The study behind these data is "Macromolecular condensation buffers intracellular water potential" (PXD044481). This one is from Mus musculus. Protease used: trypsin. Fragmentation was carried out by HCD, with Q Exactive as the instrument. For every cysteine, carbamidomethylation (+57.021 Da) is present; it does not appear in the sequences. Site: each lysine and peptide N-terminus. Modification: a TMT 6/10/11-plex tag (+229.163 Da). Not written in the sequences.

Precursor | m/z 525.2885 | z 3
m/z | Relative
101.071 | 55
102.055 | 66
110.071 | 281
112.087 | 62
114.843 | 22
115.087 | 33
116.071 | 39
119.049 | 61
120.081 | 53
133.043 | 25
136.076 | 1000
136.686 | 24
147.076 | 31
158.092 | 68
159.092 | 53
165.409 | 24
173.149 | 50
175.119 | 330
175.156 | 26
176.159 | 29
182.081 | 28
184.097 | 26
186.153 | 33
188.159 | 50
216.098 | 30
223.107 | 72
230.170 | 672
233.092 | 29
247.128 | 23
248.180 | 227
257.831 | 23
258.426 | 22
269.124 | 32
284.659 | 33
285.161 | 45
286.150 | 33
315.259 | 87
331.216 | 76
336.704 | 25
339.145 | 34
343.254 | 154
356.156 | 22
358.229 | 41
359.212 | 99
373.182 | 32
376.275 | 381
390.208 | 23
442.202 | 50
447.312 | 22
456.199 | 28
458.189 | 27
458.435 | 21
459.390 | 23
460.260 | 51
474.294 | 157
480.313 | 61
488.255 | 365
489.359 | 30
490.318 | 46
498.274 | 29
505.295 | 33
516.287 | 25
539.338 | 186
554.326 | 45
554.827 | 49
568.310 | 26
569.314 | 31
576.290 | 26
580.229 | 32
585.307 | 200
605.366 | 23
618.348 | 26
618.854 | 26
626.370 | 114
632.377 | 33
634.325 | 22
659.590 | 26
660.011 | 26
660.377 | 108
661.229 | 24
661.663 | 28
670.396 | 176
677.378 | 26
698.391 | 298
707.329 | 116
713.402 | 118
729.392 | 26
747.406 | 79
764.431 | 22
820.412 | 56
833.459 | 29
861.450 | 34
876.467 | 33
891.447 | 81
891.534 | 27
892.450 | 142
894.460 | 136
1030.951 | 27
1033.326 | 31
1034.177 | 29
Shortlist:
1. EEPLYSSYK (prob. 99%)
Modifications: only the fixed ones | Calculated mass: 1572.8441 Da | Explained intensity: 48% | Bonds covered: 8 of 8 | From protein: Anoctamin-10 (Ano10, Q8BH79)
Assignments: Y immonium at 136.076 | intact tag at 230.170 | y1 at 376.275 | b2 at 488.255 | b4 at 698.391 | b3 at 585.307 | y2 at 539.338 | a4 at 670.396 | y4 at 713.402 | y3 at 626.370 | b1 at 359.212 | a1 at 331.216 | E immonium at 102.055 | a2 at 460.260 | b5 at 861.450 | y5 at 876.467 | a5 at 833.459